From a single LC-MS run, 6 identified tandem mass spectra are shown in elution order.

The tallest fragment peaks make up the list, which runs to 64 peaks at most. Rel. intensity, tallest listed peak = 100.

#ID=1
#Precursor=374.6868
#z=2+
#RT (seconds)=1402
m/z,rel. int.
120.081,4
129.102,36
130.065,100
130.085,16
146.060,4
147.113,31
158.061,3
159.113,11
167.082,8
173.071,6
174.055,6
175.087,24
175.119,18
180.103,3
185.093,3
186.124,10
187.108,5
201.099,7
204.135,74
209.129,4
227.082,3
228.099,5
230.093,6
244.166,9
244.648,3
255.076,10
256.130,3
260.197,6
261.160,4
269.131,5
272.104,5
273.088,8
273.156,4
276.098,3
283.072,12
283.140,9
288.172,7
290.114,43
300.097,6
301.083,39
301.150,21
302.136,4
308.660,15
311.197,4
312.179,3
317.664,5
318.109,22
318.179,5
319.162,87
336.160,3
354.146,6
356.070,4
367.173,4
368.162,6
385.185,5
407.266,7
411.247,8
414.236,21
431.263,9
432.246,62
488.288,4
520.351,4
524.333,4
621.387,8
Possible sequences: {"(+42.01)-MSGIGNK": "confident"}
Peak annotations: 129.10 = y1-H2O, 130.09 = y1-NH3, 147.11 = y1, 174.06 = b1, 244.65 = y5++, 261.16 = y2, 290.11 = a3, 300.10 = b3-H2O, 301.15 = y3-NH3, 318.11 = b3, 318.18 = y3, 414.24 = y4-NH3, 431.26 = y4, 488.29 = y5

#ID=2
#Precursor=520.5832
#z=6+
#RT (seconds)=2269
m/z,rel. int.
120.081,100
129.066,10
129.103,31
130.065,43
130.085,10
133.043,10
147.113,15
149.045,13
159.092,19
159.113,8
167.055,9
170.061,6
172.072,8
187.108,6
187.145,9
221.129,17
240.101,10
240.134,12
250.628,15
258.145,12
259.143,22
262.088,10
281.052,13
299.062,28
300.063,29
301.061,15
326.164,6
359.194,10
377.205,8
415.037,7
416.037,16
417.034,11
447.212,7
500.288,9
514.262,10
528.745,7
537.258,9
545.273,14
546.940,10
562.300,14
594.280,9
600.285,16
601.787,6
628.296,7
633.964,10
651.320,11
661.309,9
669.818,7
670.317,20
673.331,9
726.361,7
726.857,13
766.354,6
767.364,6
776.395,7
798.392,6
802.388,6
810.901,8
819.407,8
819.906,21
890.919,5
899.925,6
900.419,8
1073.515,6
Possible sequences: {"KETWQQGNTFTC(+57.02)SVLHEGLHNHHTEK": "confident"}
Peak annotations: 120.08 = imm F, 129.10 = y1-H2O, 130.09 = y1-NH3, 133.04 = imm C(cam), 147.11 = y1, 159.09 = imm W, 240.13 = b2-H2O, 258.15 = b2, 326.16 = y5++, 359.19 = b3, 377.21 = y3, 514.26 = y4, 528.75 = b9-NH3++, 537.26 = b9++, 545.27 = b4, 601.79 = b10-H2O++, 651.32 = y5, 661.31 = b11++, 669.82 = y11++, 673.33 = b5, 726.36 = y12++, 810.90 = y14-NH3++, 819.41 = y14++, 890.92 = b15++

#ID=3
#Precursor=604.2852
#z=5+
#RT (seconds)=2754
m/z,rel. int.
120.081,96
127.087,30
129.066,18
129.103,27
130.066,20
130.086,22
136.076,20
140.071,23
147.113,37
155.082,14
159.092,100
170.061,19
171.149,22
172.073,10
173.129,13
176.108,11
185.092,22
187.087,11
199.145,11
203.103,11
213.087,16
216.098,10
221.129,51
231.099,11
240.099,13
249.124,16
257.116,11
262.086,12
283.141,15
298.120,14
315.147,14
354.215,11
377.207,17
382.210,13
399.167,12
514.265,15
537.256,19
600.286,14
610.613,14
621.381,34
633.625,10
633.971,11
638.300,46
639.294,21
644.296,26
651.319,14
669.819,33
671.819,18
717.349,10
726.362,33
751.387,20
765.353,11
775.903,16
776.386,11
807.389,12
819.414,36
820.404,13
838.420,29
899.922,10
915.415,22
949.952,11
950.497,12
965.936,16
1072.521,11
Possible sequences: {"EKWQQGNTFTC(+57.02)SVLHEGLHNHHTEK": "probable"}
Peak annotations: 120.08 = imm F, 129.10 = y1-H2O, 130.07 = y2-NH3++, 130.09 = y1-NH3, 147.11 = y1, 159.09 = imm W, 249.12 = y4-NH3++, 377.21 = y3, 514.27 = y4, 633.63 = y16+++, 651.32 = y5, 669.82 = y11++, 717.35 = y12-H2O++, 726.36 = y12++, 765.35 = y6, 775.90 = y13++, 819.41 = y14++, 899.92 = b15-H2O++, 949.95 = y16++, 1072.52 = y9

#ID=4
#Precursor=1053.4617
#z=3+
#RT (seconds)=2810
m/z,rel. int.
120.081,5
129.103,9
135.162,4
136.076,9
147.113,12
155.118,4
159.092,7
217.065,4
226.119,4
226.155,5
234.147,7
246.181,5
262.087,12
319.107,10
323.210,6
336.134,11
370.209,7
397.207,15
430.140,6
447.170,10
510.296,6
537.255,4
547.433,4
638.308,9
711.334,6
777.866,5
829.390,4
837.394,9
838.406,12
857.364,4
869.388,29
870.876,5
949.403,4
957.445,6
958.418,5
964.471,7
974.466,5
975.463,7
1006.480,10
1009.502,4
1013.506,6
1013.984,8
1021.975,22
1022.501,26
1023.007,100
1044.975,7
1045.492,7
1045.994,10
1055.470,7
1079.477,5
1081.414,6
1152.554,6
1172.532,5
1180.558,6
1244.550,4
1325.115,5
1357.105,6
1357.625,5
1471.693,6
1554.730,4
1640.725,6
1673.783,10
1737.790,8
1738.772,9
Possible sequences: {"M(+15.99)NGQPQENYKNTPPTM(+15.99)DTDGSYFLYSK": "probable"}
Peak annotations: 120.08 = imm F, 129.10 = y1-H2O, 136.08 = imm Y, 147.11 = y1, 234.15 = y2, 262.09 = b2, 319.11 = b3, 397.21 = y3, 430.14 = b4-NH3, 447.17 = b4, 510.30 = y4, 837.39 = y15-CH4SO++, 869.39 = y15++, 964.47 = y8, 1180.56 = y10, 1357.63 = b12-CH4SO, 1640.73 = y14, 1673.78 = y15-CH4SO, 1737.79 = y15

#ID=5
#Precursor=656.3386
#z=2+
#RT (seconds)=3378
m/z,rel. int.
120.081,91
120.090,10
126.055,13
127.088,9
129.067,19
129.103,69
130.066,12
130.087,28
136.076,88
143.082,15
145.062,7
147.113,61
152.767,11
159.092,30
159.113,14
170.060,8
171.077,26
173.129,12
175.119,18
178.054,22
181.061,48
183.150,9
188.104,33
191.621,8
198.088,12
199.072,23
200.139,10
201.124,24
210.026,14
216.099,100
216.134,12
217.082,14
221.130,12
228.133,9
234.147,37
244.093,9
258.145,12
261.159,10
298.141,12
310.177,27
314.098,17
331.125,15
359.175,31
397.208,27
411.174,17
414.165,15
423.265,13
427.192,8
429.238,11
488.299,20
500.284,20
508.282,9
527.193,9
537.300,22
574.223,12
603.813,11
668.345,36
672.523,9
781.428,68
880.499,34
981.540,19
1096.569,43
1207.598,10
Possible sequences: {"SQDTVLMNLYK": "confident"}
Peak annotations: 129.10 = y1-H2O, 130.09 = y1-NH3, 136.08 = imm Y, 147.11 = y1, 173.13 = int TV-CO, 188.10 = a2, 198.09 = b2-H2O, 199.07 = b2-NH3, 200.14 = int NL-CO, 201.12 = int TV, 216.10 = b2, 217.08 = int DT, 228.13 = int NL, 244.09 = int QD, 310.18 = y2, 314.10 = b3-NH3, 331.13 = b3, 359.18 = int LMN, 414.17 = b4-H2O, 423.27 = y3, 429.24 = int DTVL, 537.30 = y4, 603.81 = y10-H2O++, 668.35 = y5, 781.43 = y6, 880.50 = y7, 981.54 = y8, 1096.57 = y9, 1207.60 = y10-NH3

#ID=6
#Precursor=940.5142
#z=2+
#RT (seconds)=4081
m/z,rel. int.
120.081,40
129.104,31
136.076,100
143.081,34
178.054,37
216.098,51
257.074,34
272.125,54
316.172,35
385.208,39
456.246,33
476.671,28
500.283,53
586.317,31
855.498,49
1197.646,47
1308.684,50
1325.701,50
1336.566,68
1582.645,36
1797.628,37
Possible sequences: {"AAELAVQNEVGLVDNPLK": "probable"}
Peak annotations: 129.10 = y1-H2O, 143.08 = b2, 272.13 = b3, 385.21 = b4, 456.25 = b5, 586.32 = y5, 855.50 = y8, 1197.65 = y11, 1308.68 = y12-NH3, 1325.70 = y12

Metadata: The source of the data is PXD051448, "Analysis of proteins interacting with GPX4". The biological source of the sample is Homo sapiens. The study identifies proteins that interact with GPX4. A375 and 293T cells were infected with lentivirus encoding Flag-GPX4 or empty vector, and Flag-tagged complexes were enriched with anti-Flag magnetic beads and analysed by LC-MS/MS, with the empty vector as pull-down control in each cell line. Cells lysed in NP40 buffer with protease/phosphatase inhibitors; 250 µg lysate incubated with anti-Flag magnetic beads, washed, bound proteins resolved by SDS-PAGE; LC-MS/MS on LTQ Orbitrap. The sample: strain: HEK293T; material: cell lysate; genotype: overexpression of Flag-GPX4; extract: anti-Flag immunoprecipitation. Digestion enzyme: trypsin. Instrument = LTQ Orbitrap; fragmentation = HCD.